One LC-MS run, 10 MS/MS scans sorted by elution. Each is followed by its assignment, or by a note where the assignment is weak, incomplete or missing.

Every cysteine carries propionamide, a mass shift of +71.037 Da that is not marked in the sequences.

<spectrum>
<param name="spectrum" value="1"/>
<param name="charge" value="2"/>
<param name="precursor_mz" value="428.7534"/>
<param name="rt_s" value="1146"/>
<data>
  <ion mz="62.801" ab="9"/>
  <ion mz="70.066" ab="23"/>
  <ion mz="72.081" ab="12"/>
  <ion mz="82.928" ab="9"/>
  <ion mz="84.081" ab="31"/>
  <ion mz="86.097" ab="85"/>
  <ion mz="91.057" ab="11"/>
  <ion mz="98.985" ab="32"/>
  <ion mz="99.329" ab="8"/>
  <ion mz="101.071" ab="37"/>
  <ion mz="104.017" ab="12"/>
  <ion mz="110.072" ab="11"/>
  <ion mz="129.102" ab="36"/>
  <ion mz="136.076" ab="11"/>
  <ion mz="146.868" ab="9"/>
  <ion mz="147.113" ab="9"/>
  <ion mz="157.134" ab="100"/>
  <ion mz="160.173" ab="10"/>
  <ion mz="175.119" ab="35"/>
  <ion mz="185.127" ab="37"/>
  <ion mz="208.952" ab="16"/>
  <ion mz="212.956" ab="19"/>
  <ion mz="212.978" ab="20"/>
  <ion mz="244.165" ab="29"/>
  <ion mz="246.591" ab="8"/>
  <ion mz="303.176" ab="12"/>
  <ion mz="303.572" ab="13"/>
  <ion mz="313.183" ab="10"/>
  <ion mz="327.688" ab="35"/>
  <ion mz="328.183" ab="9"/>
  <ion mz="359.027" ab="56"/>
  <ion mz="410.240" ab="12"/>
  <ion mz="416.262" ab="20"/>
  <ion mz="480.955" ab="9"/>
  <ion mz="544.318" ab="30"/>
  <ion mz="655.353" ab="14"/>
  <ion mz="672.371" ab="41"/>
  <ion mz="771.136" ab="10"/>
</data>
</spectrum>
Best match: ALQQLQR
Confidence: 0.55
Alternative assignments: ALQQQLR, 0.25; other, 0.20
More than one peptide fits the precursor and some of the fragments.
Annotation, assuming the first: 86.097 = imm(L/I); 101.071 = imm(Q); 157.134 = a2; 175.119 = y1; 185.127 = b2; 303.176 = y2; 313.183 = b3; 328.183 = y5-NH3++; 416.262 = y3; 544.318 = y4; 655.353 = y5-NH3; 672.371 = y5

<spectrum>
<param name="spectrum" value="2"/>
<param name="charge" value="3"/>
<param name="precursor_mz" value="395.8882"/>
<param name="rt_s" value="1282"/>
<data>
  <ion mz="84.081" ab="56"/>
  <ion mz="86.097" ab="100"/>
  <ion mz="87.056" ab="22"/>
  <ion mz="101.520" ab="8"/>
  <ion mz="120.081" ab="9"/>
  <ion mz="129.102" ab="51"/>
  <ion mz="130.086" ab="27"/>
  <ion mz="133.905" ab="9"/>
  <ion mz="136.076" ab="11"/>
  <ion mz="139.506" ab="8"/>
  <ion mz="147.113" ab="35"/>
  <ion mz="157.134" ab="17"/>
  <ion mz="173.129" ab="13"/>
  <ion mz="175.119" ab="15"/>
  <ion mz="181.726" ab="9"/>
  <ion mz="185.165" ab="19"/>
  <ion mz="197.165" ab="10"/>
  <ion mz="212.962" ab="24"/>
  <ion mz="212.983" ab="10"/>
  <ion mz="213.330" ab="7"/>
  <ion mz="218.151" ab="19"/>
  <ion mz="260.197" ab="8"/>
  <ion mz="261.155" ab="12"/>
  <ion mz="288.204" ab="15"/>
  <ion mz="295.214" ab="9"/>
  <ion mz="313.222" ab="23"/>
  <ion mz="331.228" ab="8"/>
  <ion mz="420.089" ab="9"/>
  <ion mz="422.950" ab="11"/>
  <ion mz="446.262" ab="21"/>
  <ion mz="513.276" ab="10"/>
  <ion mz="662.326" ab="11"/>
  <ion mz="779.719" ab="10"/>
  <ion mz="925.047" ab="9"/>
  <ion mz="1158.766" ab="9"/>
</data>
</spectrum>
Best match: KALPNSEDLAK
Confidence: 0.95
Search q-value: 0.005
Order taken from the database: K1-L3, P4-N5, S6-E7
Annotation: 84.081 = imm(K-NH3); 86.097 = imm(L/I); 87.056 = imm(N); 129.102 = y1-H2O; 130.086 = y1-NH3; 147.113 = y1; 218.151 = y2; 295.214 = b3-H2O; 313.222 = b3; 331.228 = y3; 446.262 = y4; 662.326 = y6

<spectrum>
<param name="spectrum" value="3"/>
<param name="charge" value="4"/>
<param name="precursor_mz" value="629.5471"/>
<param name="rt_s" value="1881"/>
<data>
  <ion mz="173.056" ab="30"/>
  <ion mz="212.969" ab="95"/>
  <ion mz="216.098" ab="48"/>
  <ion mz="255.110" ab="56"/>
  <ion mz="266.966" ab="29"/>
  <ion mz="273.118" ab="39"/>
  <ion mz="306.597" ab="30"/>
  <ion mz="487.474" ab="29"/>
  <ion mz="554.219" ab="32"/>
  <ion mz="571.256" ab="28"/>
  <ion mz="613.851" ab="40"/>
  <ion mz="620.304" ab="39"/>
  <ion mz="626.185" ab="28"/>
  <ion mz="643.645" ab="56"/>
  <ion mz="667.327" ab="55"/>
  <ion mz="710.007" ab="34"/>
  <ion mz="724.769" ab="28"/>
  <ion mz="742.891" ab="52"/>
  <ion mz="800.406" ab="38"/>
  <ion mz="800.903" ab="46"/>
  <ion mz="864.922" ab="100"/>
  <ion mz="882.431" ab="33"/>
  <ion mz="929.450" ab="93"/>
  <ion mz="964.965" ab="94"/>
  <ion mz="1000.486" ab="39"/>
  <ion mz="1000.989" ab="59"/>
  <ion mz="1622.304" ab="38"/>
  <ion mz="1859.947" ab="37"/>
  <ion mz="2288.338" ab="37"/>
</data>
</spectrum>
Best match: unknown

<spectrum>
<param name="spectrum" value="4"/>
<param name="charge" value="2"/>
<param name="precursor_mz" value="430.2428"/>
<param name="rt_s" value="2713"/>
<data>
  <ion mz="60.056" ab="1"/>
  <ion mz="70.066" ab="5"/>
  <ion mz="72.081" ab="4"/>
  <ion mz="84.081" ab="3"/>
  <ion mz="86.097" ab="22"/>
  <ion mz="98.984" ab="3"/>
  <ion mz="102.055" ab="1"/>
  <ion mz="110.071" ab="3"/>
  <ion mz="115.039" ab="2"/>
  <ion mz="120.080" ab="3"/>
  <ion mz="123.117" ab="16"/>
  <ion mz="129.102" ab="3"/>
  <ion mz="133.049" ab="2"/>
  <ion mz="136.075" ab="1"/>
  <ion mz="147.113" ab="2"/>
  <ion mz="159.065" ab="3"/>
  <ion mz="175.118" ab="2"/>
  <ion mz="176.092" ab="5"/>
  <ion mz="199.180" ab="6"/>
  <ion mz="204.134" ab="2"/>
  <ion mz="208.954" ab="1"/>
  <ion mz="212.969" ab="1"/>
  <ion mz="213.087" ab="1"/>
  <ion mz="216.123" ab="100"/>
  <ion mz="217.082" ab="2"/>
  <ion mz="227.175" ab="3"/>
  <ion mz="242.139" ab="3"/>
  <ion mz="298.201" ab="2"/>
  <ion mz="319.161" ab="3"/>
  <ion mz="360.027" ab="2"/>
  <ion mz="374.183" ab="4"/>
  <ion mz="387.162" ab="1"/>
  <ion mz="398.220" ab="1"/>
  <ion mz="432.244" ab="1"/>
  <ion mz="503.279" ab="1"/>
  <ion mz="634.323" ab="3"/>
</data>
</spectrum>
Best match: unassigned

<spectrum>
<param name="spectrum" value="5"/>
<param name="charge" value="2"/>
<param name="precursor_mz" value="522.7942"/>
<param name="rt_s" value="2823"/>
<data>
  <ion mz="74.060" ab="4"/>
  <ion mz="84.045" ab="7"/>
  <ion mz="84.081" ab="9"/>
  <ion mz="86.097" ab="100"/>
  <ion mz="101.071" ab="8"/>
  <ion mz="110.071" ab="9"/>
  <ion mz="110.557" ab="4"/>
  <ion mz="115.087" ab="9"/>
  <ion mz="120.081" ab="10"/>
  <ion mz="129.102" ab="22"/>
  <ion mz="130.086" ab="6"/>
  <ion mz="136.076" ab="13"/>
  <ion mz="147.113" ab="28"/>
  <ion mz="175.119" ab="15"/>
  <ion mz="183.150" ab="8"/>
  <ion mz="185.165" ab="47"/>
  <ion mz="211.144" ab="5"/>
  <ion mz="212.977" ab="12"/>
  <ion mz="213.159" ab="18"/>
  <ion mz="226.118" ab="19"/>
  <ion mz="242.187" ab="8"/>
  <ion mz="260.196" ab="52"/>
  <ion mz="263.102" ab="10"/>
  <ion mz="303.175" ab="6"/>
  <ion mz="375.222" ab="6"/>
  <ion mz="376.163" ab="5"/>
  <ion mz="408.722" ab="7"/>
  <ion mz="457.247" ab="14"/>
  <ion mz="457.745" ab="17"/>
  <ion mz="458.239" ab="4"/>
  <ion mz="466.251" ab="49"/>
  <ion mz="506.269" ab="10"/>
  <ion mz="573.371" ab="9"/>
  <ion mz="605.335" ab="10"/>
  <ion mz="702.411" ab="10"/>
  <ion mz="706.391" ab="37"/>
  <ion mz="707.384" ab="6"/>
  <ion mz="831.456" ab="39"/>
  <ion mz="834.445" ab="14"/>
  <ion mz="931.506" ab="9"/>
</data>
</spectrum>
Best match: no confident match

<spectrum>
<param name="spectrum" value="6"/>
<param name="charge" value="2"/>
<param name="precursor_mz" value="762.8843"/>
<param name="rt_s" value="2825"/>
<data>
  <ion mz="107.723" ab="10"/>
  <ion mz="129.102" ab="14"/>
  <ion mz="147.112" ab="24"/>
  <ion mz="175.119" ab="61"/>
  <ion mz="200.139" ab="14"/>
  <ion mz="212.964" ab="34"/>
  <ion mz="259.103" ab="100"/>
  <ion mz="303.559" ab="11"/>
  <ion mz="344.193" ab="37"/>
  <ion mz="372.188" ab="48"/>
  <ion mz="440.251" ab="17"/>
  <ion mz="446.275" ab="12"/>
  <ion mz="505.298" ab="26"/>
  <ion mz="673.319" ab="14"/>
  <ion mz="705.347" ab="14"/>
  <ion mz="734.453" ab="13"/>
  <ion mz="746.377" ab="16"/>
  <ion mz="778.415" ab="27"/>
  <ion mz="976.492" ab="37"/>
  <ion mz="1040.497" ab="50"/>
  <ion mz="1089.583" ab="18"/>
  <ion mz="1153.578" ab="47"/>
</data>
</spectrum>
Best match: no confident match

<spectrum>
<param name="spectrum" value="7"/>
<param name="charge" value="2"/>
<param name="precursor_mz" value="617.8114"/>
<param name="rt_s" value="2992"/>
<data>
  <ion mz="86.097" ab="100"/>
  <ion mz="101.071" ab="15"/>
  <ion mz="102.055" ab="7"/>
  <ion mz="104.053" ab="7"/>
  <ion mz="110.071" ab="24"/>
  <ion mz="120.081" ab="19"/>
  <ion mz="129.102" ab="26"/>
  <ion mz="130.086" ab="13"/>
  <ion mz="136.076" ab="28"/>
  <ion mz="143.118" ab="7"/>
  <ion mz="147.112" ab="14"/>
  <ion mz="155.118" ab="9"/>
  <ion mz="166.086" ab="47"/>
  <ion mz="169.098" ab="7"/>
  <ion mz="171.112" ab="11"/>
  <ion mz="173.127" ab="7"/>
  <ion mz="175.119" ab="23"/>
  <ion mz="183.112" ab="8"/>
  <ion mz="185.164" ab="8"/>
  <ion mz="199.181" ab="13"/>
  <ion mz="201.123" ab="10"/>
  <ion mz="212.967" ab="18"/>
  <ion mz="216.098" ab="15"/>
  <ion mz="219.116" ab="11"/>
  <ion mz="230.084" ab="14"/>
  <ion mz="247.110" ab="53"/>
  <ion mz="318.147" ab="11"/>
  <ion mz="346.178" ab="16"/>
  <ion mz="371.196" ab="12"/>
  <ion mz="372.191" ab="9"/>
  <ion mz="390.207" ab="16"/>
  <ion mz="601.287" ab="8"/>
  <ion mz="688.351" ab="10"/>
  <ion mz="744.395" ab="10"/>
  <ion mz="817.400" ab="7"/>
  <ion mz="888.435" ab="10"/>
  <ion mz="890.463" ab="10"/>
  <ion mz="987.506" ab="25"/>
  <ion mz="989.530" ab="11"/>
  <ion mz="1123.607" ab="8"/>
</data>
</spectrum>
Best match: unidentified

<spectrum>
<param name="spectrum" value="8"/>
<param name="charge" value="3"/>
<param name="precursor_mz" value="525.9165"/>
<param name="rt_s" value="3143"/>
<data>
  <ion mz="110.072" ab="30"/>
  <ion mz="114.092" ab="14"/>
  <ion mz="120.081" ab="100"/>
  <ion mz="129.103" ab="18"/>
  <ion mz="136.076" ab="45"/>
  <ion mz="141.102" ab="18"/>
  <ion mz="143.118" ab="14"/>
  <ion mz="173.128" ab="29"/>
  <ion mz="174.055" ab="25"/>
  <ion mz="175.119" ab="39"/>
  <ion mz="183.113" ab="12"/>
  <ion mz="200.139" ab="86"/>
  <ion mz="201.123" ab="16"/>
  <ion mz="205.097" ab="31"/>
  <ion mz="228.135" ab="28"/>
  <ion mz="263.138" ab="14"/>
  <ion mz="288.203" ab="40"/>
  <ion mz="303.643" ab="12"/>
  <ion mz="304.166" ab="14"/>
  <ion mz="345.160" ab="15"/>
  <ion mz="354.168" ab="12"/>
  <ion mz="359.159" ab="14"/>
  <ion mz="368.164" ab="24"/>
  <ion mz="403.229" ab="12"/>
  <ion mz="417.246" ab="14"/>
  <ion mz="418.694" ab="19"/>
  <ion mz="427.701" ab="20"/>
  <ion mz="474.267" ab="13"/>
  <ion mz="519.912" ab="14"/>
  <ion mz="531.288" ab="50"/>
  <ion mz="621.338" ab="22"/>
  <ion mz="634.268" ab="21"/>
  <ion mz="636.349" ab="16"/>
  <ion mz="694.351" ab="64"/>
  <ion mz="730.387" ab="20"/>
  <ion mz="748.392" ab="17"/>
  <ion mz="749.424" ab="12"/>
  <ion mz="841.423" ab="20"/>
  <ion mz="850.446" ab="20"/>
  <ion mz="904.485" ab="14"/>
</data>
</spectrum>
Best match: KGM(ox)WSEGNGSHTIR
Confidence: 0.40
Alternative assignments: other, 0.60
Annotation: 110.072 = imm(H); 175.119 = y1; 288.203 = y2; 303.643 = b5++; 359.159 = b6-H2O++; 368.164 = b6++; 519.912 = parent-H2O+++; 841.423 = y8

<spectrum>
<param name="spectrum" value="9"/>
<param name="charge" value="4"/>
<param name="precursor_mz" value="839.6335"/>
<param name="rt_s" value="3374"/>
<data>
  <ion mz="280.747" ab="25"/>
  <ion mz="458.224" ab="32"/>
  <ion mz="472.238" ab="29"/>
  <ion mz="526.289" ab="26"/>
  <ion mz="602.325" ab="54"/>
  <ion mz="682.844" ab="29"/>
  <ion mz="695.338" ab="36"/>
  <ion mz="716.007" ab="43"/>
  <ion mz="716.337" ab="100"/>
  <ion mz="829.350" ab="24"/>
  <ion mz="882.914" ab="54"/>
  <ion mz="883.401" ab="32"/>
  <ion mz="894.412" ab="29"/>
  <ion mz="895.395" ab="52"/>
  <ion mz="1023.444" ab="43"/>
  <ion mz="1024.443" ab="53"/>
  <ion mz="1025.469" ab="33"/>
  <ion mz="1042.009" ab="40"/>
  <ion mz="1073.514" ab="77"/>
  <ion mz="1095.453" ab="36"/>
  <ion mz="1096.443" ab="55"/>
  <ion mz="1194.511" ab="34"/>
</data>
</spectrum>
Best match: no reliable match

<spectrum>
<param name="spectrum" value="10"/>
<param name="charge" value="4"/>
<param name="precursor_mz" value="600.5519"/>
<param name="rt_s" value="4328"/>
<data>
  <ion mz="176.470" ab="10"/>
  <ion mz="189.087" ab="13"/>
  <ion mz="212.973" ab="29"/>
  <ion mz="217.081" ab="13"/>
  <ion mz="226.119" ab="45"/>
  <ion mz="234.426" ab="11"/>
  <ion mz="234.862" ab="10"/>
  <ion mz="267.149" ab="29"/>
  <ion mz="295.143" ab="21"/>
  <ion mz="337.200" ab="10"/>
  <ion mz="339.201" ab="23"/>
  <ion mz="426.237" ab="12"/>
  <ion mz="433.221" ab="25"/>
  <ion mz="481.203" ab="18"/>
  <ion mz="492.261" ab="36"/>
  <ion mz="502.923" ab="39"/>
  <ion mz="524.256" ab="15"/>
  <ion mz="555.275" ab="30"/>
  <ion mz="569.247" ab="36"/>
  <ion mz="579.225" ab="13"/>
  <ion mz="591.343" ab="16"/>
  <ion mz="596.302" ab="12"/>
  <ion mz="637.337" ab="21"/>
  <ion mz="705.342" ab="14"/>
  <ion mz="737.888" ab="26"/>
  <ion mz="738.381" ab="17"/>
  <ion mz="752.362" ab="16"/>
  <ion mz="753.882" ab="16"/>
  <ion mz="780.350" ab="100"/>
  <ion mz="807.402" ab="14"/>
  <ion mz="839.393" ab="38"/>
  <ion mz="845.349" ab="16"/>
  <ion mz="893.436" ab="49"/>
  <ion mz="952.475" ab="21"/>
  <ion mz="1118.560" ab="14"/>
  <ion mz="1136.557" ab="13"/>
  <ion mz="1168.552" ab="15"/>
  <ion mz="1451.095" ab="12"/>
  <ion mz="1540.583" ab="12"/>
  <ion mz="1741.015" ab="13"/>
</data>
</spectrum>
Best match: none found

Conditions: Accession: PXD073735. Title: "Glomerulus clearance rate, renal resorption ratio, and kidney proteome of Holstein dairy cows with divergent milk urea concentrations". The sample was sourced from Bos taurus. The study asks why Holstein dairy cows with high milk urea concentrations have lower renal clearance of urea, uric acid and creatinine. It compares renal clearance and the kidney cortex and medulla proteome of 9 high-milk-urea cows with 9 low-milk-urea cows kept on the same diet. The sample: strain: German Holstein; material: kidney cortex and medulla; medium: total mixed ration, 15% crude protein. Digestion protease: trypsin. Acquisition was done on Q Exactive HF.